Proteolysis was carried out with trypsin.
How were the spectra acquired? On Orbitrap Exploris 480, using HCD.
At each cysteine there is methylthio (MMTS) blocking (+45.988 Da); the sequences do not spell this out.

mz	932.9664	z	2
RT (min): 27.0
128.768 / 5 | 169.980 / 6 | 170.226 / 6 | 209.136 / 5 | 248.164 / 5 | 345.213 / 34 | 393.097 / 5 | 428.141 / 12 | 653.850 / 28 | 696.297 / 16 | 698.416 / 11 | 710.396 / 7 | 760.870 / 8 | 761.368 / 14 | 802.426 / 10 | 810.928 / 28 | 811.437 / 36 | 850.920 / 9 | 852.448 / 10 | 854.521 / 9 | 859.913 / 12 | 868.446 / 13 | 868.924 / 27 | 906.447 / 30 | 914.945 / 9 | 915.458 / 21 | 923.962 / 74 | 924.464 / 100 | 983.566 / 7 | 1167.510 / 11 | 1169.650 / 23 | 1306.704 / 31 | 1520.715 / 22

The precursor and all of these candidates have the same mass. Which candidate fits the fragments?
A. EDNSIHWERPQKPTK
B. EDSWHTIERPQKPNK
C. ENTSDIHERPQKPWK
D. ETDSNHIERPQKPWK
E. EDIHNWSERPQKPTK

It's A: EDNSIHWERPQKPTK.

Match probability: 99%
Peaks accounted for: 248.164 -> y2, 345.213 -> y3, 428.141 -> b4-H2O, 653.850 -> y10 2+, 696.297 -> b6, 698.416 -> y6, 710.396 -> y11 2+, 760.870 -> b12 2+, 761.368 -> b12 2+ iso1, 802.426 -> y13-NH3 2+, 810.928 -> y13 2+, 850.920 -> b14-H2O 2+, 854.521 -> y7, 859.913 -> b14 2+, 868.446 -> y14 2+, 923.962 -> parent-H2O 2+, 924.464 -> parent-NH3 2+, 983.566 -> y8, 1167.510 -> b9, 1169.650 -> y9, 1306.704 -> y10, 1520.715 -> b12